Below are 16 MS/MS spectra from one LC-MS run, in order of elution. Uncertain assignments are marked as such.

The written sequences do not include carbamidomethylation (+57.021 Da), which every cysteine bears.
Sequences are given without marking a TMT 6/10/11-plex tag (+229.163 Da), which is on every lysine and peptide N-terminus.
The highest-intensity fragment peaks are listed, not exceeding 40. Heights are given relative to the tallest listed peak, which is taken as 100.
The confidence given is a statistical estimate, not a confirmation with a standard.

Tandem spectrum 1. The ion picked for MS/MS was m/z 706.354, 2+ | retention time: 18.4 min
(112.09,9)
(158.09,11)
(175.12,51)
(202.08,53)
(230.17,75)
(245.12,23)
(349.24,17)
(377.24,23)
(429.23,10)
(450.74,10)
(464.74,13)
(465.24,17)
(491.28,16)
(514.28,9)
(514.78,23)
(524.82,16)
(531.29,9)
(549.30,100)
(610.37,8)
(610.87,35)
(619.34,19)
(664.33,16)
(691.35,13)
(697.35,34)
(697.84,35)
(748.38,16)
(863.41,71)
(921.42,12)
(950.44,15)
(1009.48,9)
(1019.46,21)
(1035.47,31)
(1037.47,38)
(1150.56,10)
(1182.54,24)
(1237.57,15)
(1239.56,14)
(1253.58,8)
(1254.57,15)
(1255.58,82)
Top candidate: FNQEDSSISR, 99%
Peaks accounted for:
* 112.09 = immonium R-NH3
* 158.09 = y1-NH3
* 175.12 = y1
* 230.17 = tag ion
* 245.12 = y2-NH3
* 349.24 = a1
* 377.24 = b1
* 491.28 = b2
* 531.29 = y5-H2O
* 549.30 = y5
* 619.34 = b3
* 664.33 = y6
* 697.35 = precursor-H2O 2+
* 697.84 = precursor-NH3 2+
* 748.38 = b4
* 863.41 = b5
* 921.42 = y8
* 950.44 = b6
* 1009.48 = a7
* 1019.46 = b7-H2O
* 1035.47 = y9
* 1037.47 = b7
* 1150.56 = b8

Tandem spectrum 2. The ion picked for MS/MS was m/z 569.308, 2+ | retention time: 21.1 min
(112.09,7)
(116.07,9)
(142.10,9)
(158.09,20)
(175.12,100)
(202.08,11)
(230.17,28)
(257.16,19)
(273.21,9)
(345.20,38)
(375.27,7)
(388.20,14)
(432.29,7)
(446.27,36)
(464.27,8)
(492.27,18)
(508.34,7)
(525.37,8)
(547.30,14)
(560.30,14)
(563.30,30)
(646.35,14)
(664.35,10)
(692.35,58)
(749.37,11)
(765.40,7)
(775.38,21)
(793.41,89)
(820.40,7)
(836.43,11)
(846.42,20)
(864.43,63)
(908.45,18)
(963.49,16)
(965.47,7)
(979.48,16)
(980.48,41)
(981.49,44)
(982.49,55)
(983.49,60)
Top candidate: DFAETAVR, 90%
Peaks accounted for:
* 112.09 = immonium R-NH3
* 158.09 = y1-NH3
* 175.12 = y1
* 230.17 = tag ion
* 257.16 = y2-NH3
* 345.20 = b1
* 446.27 = y4
* 464.27 = a2
* 492.27 = b2
* 560.30 = precursor-H2O 2+
* 563.30 = b3
* 646.35 = y6
* 664.35 = a4
* 692.35 = b4
* 775.38 = b5-H2O
* 836.43 = a6
* 846.42 = b6-H2O
* 864.43 = b6
* 963.49 = b7

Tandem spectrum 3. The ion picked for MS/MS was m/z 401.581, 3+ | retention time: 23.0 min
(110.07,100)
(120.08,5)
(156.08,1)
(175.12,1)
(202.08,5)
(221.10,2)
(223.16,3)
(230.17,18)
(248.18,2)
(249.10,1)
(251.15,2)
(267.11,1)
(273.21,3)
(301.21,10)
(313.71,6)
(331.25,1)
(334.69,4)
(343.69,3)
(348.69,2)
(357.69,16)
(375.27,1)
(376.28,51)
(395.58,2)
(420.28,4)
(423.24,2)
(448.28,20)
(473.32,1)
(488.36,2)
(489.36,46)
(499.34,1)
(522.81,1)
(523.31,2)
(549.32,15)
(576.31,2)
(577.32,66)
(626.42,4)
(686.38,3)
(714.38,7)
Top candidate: not identified

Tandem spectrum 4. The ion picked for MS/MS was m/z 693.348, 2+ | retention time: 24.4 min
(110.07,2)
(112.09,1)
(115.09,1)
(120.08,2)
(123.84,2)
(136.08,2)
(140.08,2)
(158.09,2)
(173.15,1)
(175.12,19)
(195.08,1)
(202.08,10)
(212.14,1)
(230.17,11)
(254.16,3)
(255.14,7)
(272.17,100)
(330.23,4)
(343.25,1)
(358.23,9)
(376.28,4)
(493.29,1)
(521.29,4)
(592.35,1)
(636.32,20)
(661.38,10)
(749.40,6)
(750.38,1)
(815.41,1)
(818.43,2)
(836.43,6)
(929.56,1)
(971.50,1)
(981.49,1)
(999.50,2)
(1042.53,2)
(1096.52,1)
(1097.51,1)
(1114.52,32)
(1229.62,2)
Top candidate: QYDLSYDPR, 99%
Peaks accounted for:
* 112.09 = immonium R-NH3
* 136.08 = immonium Y
* 158.09 = y1-NH3
* 175.12 = y1
* 230.17 = tag ion
* 254.16 = y2-H2O
* 255.14 = y2-NH3
* 272.17 = y2
* 330.23 = a1
* 358.23 = b1
* 493.29 = a2
* 521.29 = b2
* 636.32 = b3
* 749.40 = b4
* 750.38 = y6
* 818.43 = b5-H2O
* 836.43 = b5
* 971.50 = a6
* 981.49 = b6-H2O
* 999.50 = b6
* 1096.52 = b7-H2O
* 1097.51 = b7-NH3
* 1114.52 = b7

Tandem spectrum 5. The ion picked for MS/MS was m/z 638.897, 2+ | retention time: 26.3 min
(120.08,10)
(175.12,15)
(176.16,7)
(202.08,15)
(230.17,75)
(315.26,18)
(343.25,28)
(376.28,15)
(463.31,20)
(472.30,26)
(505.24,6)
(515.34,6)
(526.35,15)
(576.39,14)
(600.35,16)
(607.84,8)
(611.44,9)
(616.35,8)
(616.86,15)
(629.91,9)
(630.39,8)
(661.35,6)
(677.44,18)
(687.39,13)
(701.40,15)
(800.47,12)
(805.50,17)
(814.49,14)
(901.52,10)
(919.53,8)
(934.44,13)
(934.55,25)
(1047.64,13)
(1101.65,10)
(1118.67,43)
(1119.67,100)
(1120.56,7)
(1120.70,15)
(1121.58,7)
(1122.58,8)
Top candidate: LEQTLSK, 90%
Peaks accounted for:
* 230.17 = tag ion
* 315.26 = a1
* 343.25 = b1
* 376.28 = y1
* 463.31 = y2
* 472.30 = b2
* 576.39 = y3
* 600.35 = b3
* 677.44 = y4
* 701.40 = b4
* 805.50 = y5
* 814.49 = b5
* 901.52 = b6
* 934.55 = y6

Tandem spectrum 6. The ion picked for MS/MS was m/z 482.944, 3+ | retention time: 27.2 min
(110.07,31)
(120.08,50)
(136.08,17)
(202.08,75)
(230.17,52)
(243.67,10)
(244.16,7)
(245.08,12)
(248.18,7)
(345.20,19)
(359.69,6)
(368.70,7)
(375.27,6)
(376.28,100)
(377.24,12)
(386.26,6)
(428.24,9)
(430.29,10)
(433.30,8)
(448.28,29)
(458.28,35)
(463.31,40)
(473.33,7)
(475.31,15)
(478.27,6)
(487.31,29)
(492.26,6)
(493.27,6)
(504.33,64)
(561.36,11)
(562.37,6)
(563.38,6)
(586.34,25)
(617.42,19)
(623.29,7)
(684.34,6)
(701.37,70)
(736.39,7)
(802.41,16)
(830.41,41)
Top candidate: DIQDELQK, 98%
Peaks accounted for:
* 230.17 = tag ion
* 244.16 = y2-NH3 2+
* 245.08 = int DE
* 345.20 = b1
* 376.28 = y1
* 430.29 = a2
* 458.28 = b2
* 487.31 = y2-NH3
* 504.33 = y2
* 586.34 = b3
* 617.42 = y3
* 684.34 = b4-NH3
* 701.37 = b4
* 802.41 = a5
* 830.41 = b5

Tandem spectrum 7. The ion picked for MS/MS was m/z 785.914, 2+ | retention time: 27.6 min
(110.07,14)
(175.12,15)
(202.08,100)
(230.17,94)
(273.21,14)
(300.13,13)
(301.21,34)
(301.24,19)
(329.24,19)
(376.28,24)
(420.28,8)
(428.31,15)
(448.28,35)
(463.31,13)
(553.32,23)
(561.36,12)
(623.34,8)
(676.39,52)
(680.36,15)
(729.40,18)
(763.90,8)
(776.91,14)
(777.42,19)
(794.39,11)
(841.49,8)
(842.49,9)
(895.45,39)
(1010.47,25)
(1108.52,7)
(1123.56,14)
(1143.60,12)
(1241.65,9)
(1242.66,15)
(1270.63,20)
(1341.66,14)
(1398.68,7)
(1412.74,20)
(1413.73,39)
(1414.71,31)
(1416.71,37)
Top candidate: AFLDTNGCSK, 90%
Peaks accounted for:
* 230.17 = tag ion
* 273.21 = a1
* 301.21 = b1
* 376.28 = y1
* 420.28 = a2
* 448.28 = b2
* 463.31 = y2
* 561.36 = b3
* 623.34 = y3
* 676.39 = b4
* 680.36 = y4
* 776.91 = precursor-H2O 2+
* 895.45 = y6
* 1010.47 = y7
* 1108.52 = b8
* 1123.56 = y8
* 1270.63 = y9

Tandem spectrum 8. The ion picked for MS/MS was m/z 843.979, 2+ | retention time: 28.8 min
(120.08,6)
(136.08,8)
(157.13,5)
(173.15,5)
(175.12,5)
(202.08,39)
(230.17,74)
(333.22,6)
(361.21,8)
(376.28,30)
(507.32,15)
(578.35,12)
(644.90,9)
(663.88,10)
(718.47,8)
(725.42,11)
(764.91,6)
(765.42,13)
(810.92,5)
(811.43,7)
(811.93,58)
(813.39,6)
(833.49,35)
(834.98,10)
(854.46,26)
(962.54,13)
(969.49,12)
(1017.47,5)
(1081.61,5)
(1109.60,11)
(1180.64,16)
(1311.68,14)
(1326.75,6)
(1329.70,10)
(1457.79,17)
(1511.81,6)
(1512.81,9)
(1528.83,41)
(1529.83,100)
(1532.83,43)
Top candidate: MKDEFAMK, 99%
Peaks accounted for:
* 120.08 = immonium F
* 230.17 = tag ion
* 333.22 = a1
* 361.21 = b1
* 376.28 = y1
* 507.32 = y2
* 578.35 = y3
* 663.88 = y7 2+
* 718.47 = b2
* 725.42 = y4
* 833.49 = b3
* 834.98 = precursor-H2O 2+
* 854.46 = y5
* 962.54 = b4
* 969.49 = y6
* 1081.61 = a5
* 1109.60 = b5
* 1180.64 = b6
* 1311.68 = b7
* 1326.75 = y7

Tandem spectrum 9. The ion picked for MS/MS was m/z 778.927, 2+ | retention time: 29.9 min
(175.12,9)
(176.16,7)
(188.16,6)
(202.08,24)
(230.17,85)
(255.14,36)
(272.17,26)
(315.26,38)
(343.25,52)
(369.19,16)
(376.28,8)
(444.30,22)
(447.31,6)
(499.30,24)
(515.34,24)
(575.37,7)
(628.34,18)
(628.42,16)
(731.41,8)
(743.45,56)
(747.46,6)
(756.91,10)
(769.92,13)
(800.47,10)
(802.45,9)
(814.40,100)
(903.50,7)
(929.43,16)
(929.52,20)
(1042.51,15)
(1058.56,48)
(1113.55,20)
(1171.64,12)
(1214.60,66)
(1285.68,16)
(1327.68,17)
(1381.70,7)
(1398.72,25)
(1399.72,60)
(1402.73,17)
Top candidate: ITALDGEEINPR, 99%
Peaks accounted for:
* 175.12 = y1
* 230.17 = tag ion
* 255.14 = y2-NH3
* 272.17 = y2
* 315.26 = a1
* 343.25 = b1
* 369.19 = y3-NH3
* 444.30 = b2
* 499.30 = y4
* 515.34 = b3
* 628.34 = y5
* 628.42 = b4
* 743.45 = b5
* 769.92 = precursor-H2O 2+
* 800.47 = b6
* 814.40 = y7
* 929.43 = y8
* 929.52 = b7
* 1042.51 = y9
* 1058.56 = b8
* 1113.55 = y10
* 1171.64 = b9
* 1214.60 = y11
* 1285.68 = b10

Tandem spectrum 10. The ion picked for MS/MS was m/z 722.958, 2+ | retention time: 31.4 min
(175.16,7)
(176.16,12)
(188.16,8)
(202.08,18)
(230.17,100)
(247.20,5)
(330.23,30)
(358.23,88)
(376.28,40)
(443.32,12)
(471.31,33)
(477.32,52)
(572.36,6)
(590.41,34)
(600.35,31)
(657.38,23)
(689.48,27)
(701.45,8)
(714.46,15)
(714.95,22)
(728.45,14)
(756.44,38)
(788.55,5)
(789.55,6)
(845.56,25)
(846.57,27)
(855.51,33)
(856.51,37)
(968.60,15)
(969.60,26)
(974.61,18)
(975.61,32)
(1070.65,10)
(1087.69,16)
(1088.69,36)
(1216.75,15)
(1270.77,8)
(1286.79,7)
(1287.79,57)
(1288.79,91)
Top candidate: QIEGVVITK, 99%
Peaks accounted for:
* 230.17 = tag ion
* 330.23 = a1
* 358.23 = b1
* 376.28 = y1
* 443.32 = a2
* 471.31 = b2
* 477.32 = y2
* 572.36 = a3
* 590.41 = y3
* 600.35 = b3
* 657.38 = b4
* 689.48 = y4
* 728.45 = a5
* 756.44 = b5
* 788.55 = y5
* 845.56 = y6
* 855.51 = b6
* 968.60 = b7
* 974.61 = y7
* 1087.69 = y8

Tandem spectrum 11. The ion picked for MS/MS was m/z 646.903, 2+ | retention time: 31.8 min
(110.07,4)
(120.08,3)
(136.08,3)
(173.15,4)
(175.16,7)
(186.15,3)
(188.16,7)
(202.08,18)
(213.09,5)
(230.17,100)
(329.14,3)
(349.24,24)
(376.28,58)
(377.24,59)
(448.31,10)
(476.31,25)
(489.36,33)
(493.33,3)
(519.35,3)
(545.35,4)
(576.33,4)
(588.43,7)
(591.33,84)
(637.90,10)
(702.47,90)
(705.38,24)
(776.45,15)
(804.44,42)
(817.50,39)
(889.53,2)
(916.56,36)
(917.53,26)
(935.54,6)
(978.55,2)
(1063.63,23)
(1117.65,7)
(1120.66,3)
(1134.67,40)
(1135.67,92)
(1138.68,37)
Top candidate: FVDGGVIK, 85%
Peaks accounted for:
* 120.08 = immonium F
* 230.17 = tag ion
* 329.14 = int VDGG
* 349.24 = a1
* 376.28 = y1
* 377.24 = b1
* 448.31 = a2
* 476.31 = b2
* 489.36 = y2
* 588.43 = y3
* 591.33 = b3
* 637.90 = precursor-H2O 2+
* 702.47 = y5
* 705.38 = b5
* 776.45 = a6
* 804.44 = b6
* 817.50 = y6
* 889.53 = a7
* 916.56 = y7
* 917.53 = b7

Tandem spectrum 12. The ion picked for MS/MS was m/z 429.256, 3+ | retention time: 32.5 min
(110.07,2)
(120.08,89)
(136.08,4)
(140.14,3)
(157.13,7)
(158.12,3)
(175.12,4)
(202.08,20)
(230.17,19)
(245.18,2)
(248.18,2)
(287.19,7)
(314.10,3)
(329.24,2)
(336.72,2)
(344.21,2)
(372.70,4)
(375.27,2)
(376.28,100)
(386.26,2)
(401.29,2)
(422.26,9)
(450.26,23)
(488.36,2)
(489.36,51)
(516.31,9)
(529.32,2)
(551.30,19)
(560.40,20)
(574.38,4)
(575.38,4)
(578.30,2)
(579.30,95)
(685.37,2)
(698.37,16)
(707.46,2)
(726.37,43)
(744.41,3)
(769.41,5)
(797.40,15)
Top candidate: GYEFAIK, 90%
Peaks accounted for:
* 120.08 = immonium F
* 136.08 = immonium Y
* 230.17 = tag ion
* 245.18 = y2 2+
* 287.19 = b1
* 376.28 = y1
* 422.26 = a2
* 450.26 = b2
* 489.36 = y2
* 551.30 = a3
* 560.40 = y3
* 579.30 = b3
* 698.37 = a4
* 707.46 = y4
* 726.37 = b4
* 769.41 = a5
* 797.40 = b5

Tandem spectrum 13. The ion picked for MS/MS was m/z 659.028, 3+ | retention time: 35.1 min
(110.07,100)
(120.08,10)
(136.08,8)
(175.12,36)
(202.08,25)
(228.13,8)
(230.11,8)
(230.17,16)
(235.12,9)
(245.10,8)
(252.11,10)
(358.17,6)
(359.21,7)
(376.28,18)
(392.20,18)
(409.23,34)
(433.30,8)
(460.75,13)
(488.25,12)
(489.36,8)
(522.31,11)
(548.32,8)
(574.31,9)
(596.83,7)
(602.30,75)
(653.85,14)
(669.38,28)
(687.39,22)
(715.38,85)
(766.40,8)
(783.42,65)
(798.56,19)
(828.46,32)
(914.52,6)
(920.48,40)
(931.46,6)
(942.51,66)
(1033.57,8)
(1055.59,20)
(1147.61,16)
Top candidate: EENLINIHNFLPHR, 50%; EENIINIHNFLPHR, 50%
Peaks accounted for for the leading candidate:
* 110.07 = immonium H
* 120.08 = immonium F
* 175.12 = y1
* 228.13 = int NL
* 230.17 = tag ion
* 235.12 = int PH
* 252.11 = int HN
* 359.21 = b1
* 392.20 = y3-NH3
* 409.23 = y3
* 460.75 = y7 2+
* 488.25 = b2
* 522.31 = y4
* 574.31 = y9 2+
* 596.83 = b8 2+
* 602.30 = b3
* 653.85 = b9 2+
* 669.38 = y5
* 687.39 = y11 2+
* 715.38 = b4
* 766.40 = y6-NH3
* 783.42 = y6
* 828.46 = b5
* 914.52 = a6
* 920.48 = y7
* 942.51 = b6
* 1033.57 = y8
* 1055.59 = b7
* 1147.61 = y9

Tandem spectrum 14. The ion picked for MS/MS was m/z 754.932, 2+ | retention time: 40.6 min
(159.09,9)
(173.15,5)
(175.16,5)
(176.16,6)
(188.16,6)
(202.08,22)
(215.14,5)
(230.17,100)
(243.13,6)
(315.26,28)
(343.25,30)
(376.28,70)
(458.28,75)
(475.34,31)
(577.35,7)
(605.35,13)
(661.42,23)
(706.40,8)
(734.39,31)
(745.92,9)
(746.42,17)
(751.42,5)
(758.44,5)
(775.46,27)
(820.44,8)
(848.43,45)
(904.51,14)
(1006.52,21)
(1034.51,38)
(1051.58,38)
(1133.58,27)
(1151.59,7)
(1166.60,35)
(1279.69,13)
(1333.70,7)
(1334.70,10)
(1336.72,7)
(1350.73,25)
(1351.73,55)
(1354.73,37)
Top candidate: IDFENWVK, 98%
Peaks accounted for:
* 159.09 = immonium W
* 230.17 = tag ion
* 315.26 = a1
* 343.25 = b1
* 376.28 = y1
* 458.28 = b2
* 475.34 = y2
* 577.35 = a3
* 605.35 = b3
* 661.42 = y3
* 706.40 = a4
* 734.39 = b4
* 745.92 = precursor-H2O 2+
* 746.42 = precursor-NH3 2+
* 758.44 = y4-NH3
* 775.46 = y4
* 820.44 = a5
* 848.43 = b5
* 904.51 = y5
* 1006.52 = a6
* 1034.51 = b6
* 1051.58 = y6
* 1133.58 = b7
* 1166.60 = y7

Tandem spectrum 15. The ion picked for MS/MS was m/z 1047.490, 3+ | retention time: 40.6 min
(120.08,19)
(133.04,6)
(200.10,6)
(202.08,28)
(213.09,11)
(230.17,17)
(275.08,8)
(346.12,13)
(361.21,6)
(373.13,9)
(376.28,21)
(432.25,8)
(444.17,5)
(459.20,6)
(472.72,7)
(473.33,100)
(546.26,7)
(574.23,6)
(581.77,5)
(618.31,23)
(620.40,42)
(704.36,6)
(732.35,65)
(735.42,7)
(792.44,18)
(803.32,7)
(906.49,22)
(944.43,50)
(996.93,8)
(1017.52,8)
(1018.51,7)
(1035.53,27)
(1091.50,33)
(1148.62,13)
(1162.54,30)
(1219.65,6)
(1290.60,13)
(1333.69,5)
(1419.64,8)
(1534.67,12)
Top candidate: MAGENPDFAQEDLCNAIENGDFPK, 99%
Peaks accounted for:
* 120.08 = immonium F
* 133.04 = immonium C(cam)
* 200.10 = int AQ
* 213.09 = int PD
* 230.17 = tag ion
* 275.08 = int CN
* 346.12 = int CNA
* 361.21 = b1
* 373.13 = int QED
* 376.28 = y1
* 432.25 = b2
* 444.17 = int AQED
* 459.20 = int LCNA
* 473.33 = y2
* 618.31 = b4
* 620.40 = y3
* 704.36 = a5
* 732.35 = b5
* 735.42 = y4
* 792.44 = y5
* 906.49 = y6
* 944.43 = b7
* 1017.52 = y7-H2O
* 1018.51 = y7-NH3
* 1035.53 = y7
* 1091.50 = b8
* 1148.62 = y8
* 1162.54 = b9
* 1219.65 = y9
* 1290.60 = b10
* 1333.69 = y10
* 1419.64 = b11
* 1534.67 = b12

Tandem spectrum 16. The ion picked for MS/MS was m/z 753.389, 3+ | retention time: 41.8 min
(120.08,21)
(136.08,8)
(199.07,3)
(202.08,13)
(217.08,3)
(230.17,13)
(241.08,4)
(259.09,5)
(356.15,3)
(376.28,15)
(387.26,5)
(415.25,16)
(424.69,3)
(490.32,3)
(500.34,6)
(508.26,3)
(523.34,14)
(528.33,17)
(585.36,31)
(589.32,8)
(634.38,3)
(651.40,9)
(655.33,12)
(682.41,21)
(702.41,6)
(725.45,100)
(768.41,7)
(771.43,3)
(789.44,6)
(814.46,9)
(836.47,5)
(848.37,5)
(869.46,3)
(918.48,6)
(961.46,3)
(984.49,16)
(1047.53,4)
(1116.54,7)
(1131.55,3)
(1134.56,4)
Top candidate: DYFLTDFNAQYQFK, 99%
Peaks accounted for:
* 120.08 = immonium F
* 136.08 = immonium Y
* 230.17 = tag ion
* 376.28 = y1
* 508.26 = b2
* 523.34 = y2
* 634.38 = y3-NH3
* 651.40 = y3
* 655.33 = b3
* 768.41 = b4
* 814.46 = y4
* 869.46 = b5
* 984.49 = b6
* 1131.55 = b7

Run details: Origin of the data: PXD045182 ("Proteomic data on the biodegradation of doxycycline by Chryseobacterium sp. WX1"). The biological material was derived from Chryseobacterium sp. P567. A doxycycline-degrading bacterium, Chryseobacterium sp. WX1, was studied to understand the molecular basis of doxycycline degradation. Cells were grown in triplicate in degradation medium with or without doxycycline (50 mg/L) for 24 h, and proteomes were compared by TMT-labelled quantitative proteomics, with the pooled TMT sample fractionated into 14 runs. Recorded for this sample: strain: WX1; material: cells; time: 24 h; medium: doxycycline degradation medium. Proteins were subjected to digestion with trypsin. Data were collected with HCD fragmentation on Orbitrap Exploris 480.